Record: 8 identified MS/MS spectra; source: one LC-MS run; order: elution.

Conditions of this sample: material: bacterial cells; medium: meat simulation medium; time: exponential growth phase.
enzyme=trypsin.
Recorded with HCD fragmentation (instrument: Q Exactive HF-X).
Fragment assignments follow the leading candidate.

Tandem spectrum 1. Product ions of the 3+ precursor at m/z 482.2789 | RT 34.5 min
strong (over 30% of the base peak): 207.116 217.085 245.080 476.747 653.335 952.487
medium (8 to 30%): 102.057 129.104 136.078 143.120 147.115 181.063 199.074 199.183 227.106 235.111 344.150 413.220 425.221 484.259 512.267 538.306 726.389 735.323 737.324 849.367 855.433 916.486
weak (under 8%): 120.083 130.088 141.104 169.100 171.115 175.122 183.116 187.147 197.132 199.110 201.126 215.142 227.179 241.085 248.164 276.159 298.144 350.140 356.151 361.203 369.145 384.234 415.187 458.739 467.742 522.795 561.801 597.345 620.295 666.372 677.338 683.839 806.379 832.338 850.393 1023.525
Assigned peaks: 175.122 y1 +R, 916.486 y8, 522.795 y9 2+ +K, 666.372 y12 2+ +TSV, 215.142 b2 +IT, 197.132 b2-H2O, 187.147 a2, 102.057 Imm-E
Call: ITSVKPTALETER (prob. 90%)
Elemental formula: C62H109N17O22; Theoretical neutral mass: 1443.7933 Da; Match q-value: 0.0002

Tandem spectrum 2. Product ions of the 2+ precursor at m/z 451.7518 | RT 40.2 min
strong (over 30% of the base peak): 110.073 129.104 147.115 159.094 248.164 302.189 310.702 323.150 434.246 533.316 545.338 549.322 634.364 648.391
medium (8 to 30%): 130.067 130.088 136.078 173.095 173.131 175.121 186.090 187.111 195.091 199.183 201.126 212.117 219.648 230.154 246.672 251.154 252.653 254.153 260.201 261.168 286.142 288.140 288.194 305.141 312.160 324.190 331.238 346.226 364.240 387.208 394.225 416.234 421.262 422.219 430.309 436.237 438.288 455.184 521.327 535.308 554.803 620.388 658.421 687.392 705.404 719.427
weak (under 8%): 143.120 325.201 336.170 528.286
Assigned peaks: 147.115 y1 +K, 260.201 y2 +I, 331.238 y3 +A, 430.309 y4 +V, 545.338 y5 +D, 658.421 y6 +I, 129.104 y1-H2O, 130.088 y1-NH3, 455.184 b4-H2O
Call: EDIDVAIK (prob. 90%)
Elemental formula: C39H67N9O15; Theoretical neutral mass: 901.4757 Da; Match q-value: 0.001
Another precursor seems to contribute: LIHGQVATVWTK [z=3] - 248.164 y2, 364.240 b3, 421.262 b4, 434.246 y3, 533.316 y4, 549.322 b5, 634.364 y5, 648.391 b6, 705.404 y6, 719.427 b7

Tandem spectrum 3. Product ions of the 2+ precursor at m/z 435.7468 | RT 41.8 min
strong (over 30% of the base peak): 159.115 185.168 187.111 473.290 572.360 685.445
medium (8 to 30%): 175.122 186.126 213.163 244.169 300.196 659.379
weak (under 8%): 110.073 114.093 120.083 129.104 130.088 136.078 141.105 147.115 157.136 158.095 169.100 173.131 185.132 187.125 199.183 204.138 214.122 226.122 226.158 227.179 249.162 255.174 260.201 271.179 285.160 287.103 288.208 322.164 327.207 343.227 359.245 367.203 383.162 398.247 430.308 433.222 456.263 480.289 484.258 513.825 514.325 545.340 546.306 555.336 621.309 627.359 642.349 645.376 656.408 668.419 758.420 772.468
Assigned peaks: 147.115 y1 +K, 204.138 y2 +G, 367.203 y3 +Y, 480.289 y4 +I, 627.359 y5 +F, 129.104 y1-H2O, 130.088 y1-NH3, 186.126 y2-H2O, 187.111 y2-NH3, 226.122 b3-H2O, 120.083 Imm-F, 136.078 Imm-Y
Call: GSVFIYGK (prob. 90%)
Elemental formula: C42H63N9O11; Theoretical neutral mass: 869.4647 Da; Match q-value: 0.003

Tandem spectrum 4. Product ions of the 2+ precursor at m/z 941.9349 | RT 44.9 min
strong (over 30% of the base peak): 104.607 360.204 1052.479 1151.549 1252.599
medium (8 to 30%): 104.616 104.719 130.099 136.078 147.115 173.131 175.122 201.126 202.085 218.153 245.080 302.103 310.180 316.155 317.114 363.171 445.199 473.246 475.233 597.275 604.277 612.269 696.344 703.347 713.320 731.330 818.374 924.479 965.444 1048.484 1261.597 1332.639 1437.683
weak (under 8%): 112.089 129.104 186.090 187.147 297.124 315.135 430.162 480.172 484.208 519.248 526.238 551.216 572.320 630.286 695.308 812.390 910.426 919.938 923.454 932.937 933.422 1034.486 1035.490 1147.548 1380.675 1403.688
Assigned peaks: 147.115 y1 +K, 310.180 y2 +Y, 473.246 y3 +Y, 572.320 y4 +V, 1048.484 y8, 1147.548 y9 +V, 1261.597 y10 +N, 1332.639 y11 +A, 202.085 b2 +NS, 317.114 b3 +D, 551.216 b5 +YA, 129.104 y1-H2O, 933.422 precursor-NH3 2+, 136.078 Imm-Y
Call: NSDYAANVEM[Oxidation]AEVYYK (prob. 90%)
Elemental formula: C82H119N19O30S; Theoretical neutral mass: 1881.8091 Da; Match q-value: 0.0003

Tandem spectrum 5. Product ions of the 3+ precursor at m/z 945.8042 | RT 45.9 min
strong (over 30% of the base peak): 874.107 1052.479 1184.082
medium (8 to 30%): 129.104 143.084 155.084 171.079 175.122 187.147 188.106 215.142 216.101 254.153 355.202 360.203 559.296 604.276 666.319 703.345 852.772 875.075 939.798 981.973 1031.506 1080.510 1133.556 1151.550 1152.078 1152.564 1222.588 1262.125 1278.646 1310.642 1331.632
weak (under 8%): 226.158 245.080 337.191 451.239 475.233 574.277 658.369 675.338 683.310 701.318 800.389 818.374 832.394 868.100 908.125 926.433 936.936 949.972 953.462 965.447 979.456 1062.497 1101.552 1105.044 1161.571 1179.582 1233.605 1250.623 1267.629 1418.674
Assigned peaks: 175.122 y1 +R, 675.338 y5, 574.277 y9 2+, 1331.632 y11 +PS, 666.319 y11 2+, 953.462 y18 2+, 981.973 y19 2+ +G, 1031.506 y20 2+ +V, 1105.044 y21 2+ +F, 1133.556 y22 2+ +G, 1184.082 y23 2+ +T, 1233.605 y24 2+ +V, 1262.125 y25 2+ +G, 1310.642 y26 2+ +P, 874.107 y26 3+, 216.101 b2 +NT, 1267.629 y11-CH4SO, 949.972 y19-CH4SO 2+, 1101.552 y22-CH4SO 2+, 1152.078 y23-CH4SO 2+, 1278.646 y26-CH4SO 2+, 451.239 b5-H2O, 188.106 a2, 939.798 precursor-H2O 3+, 254.153 int. PGV, 355.202 int. TPGV, 559.296 int. PGVTGF
Call: NTPGVTGFVGSAGSGSKPSPM[Oxidation]LDEEIER (prob. 90%)
Elemental formula: C119H191N33O45S; Theoretical neutral mass: 2834.3393 Da; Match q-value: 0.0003

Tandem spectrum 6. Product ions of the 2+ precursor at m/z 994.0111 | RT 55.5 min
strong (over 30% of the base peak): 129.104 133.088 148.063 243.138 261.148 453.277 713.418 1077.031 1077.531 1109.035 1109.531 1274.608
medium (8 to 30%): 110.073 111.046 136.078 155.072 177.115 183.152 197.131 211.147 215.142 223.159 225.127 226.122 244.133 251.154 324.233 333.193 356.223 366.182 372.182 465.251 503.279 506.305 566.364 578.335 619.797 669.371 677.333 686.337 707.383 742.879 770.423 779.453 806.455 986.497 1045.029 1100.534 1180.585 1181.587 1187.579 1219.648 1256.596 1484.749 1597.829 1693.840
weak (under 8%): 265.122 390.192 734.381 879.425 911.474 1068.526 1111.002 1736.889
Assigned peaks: 148.063 y1 +E, 261.148 y2 +L, 390.192 y3 +E, 503.279 y4 +L, 713.418 y6 +PL, 506.305 b4, 669.371 b5 +Y, 770.423 b6 +T, 986.497 b8 +TD, 1100.534 b9 +N, 1187.579 b10 +S, 1274.608 b11 +S, 686.337 b12 2+ +P, 1484.749 b13 +L, 742.879 b13 2+, 1597.829 b14 +L, 243.138 y2-H2O, 372.182 y3-H2O, 1256.596 b11-H2O, 677.333 b12-H2O 2+, 911.474 b16-H2O 2+, 324.233 int. PLL, 356.223 int. LLE, 453.277 int. PLLE, 566.364 int. PLLEL, 136.078 Imm-Y
Call: KTYIYTTDNSSPLLELE (prob. 99%)
Elemental formula: C89H139N19O32; Theoretical neutral mass: 1985.9834 Da; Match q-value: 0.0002

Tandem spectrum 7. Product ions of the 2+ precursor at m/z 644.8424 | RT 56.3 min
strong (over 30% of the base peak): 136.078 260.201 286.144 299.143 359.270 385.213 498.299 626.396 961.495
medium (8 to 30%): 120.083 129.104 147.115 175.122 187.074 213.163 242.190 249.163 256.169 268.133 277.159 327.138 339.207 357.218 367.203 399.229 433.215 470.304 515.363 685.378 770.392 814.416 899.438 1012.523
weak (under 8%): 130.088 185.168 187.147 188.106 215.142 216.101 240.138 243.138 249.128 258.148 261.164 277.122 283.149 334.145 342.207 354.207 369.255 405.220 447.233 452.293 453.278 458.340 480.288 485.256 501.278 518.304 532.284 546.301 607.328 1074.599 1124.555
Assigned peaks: 175.122 y1 +R, 607.328 y5, 770.392 y6 +Y, 899.438 y7 +E, 1012.523 y8 +I, 277.159 b2 +YL, 501.278 b4-H2O, 249.163 a2, 433.215 int. GFLD, 120.083 Imm-F, 136.078 Imm-Y
Call: YLIEYGFLDR (prob. 99%)
Elemental formula: C62H89N13O17; Theoretical neutral mass: 1287.6499 Da; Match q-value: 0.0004
Another precursor seems to contribute: YYFESLYFR [z=2] - 327.138 b2, 485.256 y3, 685.378 y5, 814.416 y6, 961.495 y7, 1124.555 y8

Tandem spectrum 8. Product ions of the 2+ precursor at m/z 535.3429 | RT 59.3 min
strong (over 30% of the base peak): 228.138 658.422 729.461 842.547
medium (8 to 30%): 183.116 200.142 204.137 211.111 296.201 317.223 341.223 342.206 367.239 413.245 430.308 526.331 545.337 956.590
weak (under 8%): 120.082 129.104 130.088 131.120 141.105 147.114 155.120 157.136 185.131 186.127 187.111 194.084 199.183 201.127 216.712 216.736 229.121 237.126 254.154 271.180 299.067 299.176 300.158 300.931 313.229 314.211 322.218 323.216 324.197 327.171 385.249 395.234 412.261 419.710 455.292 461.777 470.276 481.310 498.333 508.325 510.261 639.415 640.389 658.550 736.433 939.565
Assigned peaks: 147.114 y1 +K, 204.137 y2 +G, 317.223 y3 +L, 430.308 y4 +I, 545.337 y5 +D, 658.422 y6 +L, 729.461 y7 +A, 842.547 y8 +L, 956.590 y9 +N, 228.138 b2 +LN, 341.223 b3 +L, 412.261 b4 +A, 129.104 y1-H2O, 130.088 y1-NH3, 186.127 y2-H2O, 187.111 y2-NH3, 939.565 y9-NH3, 211.111 b2-NH3, 323.216 b3-H2O, 324.197 b3-NH3, 395.234 b4-NH3, 508.325 b5-NH3, 736.433 b7-NH3, 200.142 a2, 313.229 a3, 526.331 precursor-H2O 2+, 157.136 int. LA-CO, 185.131 int. LA, 201.127 int. LD-CO, 229.121 int. LD, 299.176 int. NLA, 300.158 int. ALD, 342.206 int. LDI, 413.245 int. LALD, 455.292 int. LDIL
Call: LNLALDILGK (prob. 99%)
Elemental formula: C49H88N12O14; Theoretical neutral mass: 1068.6543 Da; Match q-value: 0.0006